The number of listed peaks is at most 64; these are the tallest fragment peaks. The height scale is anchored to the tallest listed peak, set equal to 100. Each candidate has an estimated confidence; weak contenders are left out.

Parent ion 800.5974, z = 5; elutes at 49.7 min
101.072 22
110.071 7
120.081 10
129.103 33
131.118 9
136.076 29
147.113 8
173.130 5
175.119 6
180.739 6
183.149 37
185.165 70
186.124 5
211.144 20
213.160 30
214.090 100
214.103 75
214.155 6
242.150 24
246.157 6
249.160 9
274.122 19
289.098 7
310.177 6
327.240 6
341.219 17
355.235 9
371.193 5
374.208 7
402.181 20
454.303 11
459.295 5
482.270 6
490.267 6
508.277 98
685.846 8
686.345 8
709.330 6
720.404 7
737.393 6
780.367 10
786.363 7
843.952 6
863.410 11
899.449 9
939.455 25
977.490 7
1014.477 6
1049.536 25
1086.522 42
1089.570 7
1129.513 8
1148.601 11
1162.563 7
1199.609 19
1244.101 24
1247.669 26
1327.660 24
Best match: VLQNGGDKLETM[Oxidation]PLYLEDDIRPDIKDDIYDPTYK [0.90]
Modifications: oxidation on M12
Formula: C177H276N42O61S
Precursor mass error: -0.0 ppm
Backbone bonds with an ion: 12 of 33
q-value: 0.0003
Protein: Stearoyl-CoA desaturase (SCD, O00767)
Position in protein: 27-60
Taxon: Homo sapiens
Residues whose order the peaks leave open: V1-L2, N4-L14, L16-D23, I24-K25, Y29-D30, P31-T32
Assigned peaks: 101.072: imm Q; 129.103: y1-H2O; 136.076: imm Y; 147.113: y1; 185.165: a2; 213.160: b2; 310.177: y2; 341.219: b3; 374.208: int(PLY); 482.270: int(DIRP); 490.267: y4-H2O; 508.277: y4; 685.846: y11^2; 686.345: y11^2 M+1; 786.363: y6; 899.449: y7; 1014.477: y8; 1129.513: y9; 1162.563: y19^2; 1244.101: y20^2

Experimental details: Sample details: material: SDS-PAGE gel band of immunoprecipitate; treatment: immunoprecipitation with monoclonal antibody; extract: antibody pull-down, in-gel digest. Proteins were cut into peptides with trypsin. MS/MS fragmentation: HCD.